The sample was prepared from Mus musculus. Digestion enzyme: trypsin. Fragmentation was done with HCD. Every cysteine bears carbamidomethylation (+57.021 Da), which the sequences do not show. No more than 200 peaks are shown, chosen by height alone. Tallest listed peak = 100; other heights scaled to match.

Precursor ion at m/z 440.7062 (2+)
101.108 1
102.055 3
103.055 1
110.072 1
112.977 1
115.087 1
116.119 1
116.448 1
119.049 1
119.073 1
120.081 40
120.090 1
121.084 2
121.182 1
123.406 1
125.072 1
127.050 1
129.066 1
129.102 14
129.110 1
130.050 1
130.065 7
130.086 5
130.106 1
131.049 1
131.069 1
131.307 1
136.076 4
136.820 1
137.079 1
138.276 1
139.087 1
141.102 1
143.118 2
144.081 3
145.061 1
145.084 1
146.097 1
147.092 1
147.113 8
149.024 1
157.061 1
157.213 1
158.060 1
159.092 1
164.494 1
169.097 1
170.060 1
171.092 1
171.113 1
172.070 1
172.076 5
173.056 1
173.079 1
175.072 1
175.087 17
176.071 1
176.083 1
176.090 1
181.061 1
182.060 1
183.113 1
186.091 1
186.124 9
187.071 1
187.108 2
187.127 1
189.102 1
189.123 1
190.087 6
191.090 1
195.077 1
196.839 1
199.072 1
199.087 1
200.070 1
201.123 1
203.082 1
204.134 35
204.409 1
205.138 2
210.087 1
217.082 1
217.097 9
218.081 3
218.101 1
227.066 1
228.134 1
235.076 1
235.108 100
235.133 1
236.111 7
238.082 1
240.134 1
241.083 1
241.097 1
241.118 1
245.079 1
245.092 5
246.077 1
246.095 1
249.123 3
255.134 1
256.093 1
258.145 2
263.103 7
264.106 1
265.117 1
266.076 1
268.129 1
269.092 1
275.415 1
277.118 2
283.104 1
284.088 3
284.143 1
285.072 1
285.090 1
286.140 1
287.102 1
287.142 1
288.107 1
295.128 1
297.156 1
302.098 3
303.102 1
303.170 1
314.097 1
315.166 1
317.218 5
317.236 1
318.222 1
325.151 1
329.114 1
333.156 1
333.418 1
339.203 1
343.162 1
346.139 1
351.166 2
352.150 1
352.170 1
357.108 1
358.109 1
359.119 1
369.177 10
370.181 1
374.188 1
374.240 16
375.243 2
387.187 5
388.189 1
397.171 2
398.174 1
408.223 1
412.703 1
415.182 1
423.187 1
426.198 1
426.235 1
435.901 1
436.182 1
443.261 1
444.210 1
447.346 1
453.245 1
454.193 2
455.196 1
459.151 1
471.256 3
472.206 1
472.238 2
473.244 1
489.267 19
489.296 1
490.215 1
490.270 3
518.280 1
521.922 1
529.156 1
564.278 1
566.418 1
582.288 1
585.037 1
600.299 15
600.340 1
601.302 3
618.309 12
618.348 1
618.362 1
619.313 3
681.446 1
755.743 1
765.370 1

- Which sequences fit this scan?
  DFEDGIGK
Certainty: 0.99

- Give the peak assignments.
  101.108 -> immonium K | 102.055 -> immonium E | 120.081 -> immonium F | 121.084 -> immonium F+i | 129.102 -> y1-18 | 130.086 -> y1-17 | 143.118 -> GI-28 internal | 145.061 -> DG-28 internal | 147.113 -> y1 | 171.113 -> GI internal | 173.056 -> DG internal | 186.124 -> y2-18 | 187.108 -> y2-17 | 187.127 -> y2-18+i | 204.134 -> y2 | 205.138 -> y2+i | 217.082 -> ED-28 internal | 227.066 -> ED-18 internal | 228.134 -> GIG internal | 235.108 -> a2 | 236.111 -> a2+i | 245.079 -> ED internal | 245.092 -> b2-18 | 246.095 -> b2-18+i | 249.123 -> FE-28 internal | 263.103 -> b2 | 264.106 -> b2+i | 277.118 -> FE internal | 284.088 -> EDG-18 internal | 285.090 -> EDG-18 internal+i | 286.140 -> DGI internal | 287.142 -> DGI internal+i | 302.098 -> EDG internal | 303.102 -> EDG internal+i | 317.218 -> y3 | 318.222 -> y3+i | 343.162 -> DGIG internal | 374.188 -> y7-18(2+) | 374.240 -> y4 | 375.243 -> y4+i | 415.182 -> EDGI internal | 471.256 -> y5-18 | 472.238 -> y5-17 | 473.244 -> y5-17+i | 489.267 -> y5 | 490.270 -> y5+i | 600.299 -> y6-18 | 601.302 -> y6-18+i | 618.309 -> y6 | 619.313 -> y6+i | 765.370 -> y7